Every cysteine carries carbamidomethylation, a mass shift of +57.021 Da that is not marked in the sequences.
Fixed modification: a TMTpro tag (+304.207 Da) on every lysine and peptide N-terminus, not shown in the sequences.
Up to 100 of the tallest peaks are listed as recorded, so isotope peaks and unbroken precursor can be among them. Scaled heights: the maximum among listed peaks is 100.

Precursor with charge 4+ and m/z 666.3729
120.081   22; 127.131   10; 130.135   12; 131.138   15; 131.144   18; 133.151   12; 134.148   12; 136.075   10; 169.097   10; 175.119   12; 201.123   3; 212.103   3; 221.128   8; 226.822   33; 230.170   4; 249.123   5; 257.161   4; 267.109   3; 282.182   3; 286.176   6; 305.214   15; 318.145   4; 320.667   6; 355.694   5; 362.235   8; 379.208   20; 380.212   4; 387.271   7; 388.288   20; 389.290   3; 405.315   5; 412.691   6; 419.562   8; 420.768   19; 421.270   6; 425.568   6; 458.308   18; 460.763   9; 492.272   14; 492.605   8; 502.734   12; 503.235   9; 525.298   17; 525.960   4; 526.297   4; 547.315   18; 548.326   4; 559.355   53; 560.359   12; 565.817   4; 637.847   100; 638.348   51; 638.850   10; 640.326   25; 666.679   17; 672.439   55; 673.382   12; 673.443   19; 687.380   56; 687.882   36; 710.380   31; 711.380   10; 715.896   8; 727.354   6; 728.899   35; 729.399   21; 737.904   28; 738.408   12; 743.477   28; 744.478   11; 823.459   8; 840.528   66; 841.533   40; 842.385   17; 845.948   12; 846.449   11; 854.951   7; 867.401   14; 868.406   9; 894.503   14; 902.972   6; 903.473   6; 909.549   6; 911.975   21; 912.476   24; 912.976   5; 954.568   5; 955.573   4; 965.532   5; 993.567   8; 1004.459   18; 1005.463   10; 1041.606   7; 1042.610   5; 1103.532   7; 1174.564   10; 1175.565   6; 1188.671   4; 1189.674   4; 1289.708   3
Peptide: GYDSDKVTFSNPAITALVR
Match confidence: confident, 99%
Close rivals: nothing close
Mods: only the fixed ones
Chemical formula: C107[13C]14H194N26[15N]4O36
Monoisotopic mass: 2661.4623 Da
Mass error: +0.1 ppm
Backbone bonds with an ion: 17 of 18
Protein: Nitrogen fixation specific regulatory protein NifA (nifA, Q6MRD2)
Species: Bdellovibrio bacteriovorus
Stretches of unproven order: L17-V18
Peak assignments:
- 175.119: y1
- 387.271: y3
- 458.308: y4
- 559.355: y5
- 672.439: y6
- 743.477: y7
- 840.528: y8
- 420.768: y8^2
- 954.568: y9
- 1041.606: y10
- 1188.671: y11
- 1289.708: y12
- 362.235: b1
- 525.298: b2
- 640.326: b3
- 727.354: b4
- 842.385: b5
- 637.847: b6^2
- 687.380: b7^2
- 737.904: b8^2
- 854.951: b10^2
- 911.975: b11^2
- 257.161: y2-17
- 728.899: b8-18^2
- 845.948: b10-18^2
- 902.972: b11-18^2
- 169.097: int(PA)
- 201.123: int(VT)
- 212.103: int(NP)
- 221.128: int(TF-28)
- 249.123: int(TF)
- 282.182: int(PAI)
- 286.176: int(AIT)
- 120.081: imm(F)
- 136.075: imm(Y)
- 305.214: intact tag
- 127.131: reporter ion
- 130.135: reporter ion
- 131.138: reporter ion
- 131.144: reporter ion
- 133.151: reporter ion
- 134.148: reporter ion
- 421.270: y8^2+i
- 526.297: b2+i
- 560.359: y5+i
- 638.348: b6^2+i
- 638.850: b6^2+2i
- 673.443: y6+i
- 687.882: b7^2+i
- 729.399: b8-18^2+i
- 738.408: b8^2+i
- 744.478: y7+i
- 841.533: y8+i
- 846.449: b10-18^2+i
- 903.473: b11-18^2+i
- 912.476: b11^2+i
- 912.976: b11^2+2i
- 955.573: y9+i
- 1042.610: y10+i
- 1189.674: y11+i

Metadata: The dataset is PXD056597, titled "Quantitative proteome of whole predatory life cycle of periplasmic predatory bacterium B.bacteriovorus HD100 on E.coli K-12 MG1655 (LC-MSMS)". The sample was obtained from Bdellovibrio bacteriovorus HD100. Sample details: strain: HD100 and K-12 MG1655; material: cell pellet; genotype: wild type; medium: Ca/HEPES buffer. The proteins were cleaved with trypsin. Acquired on Orbitrap Fusion Lumos.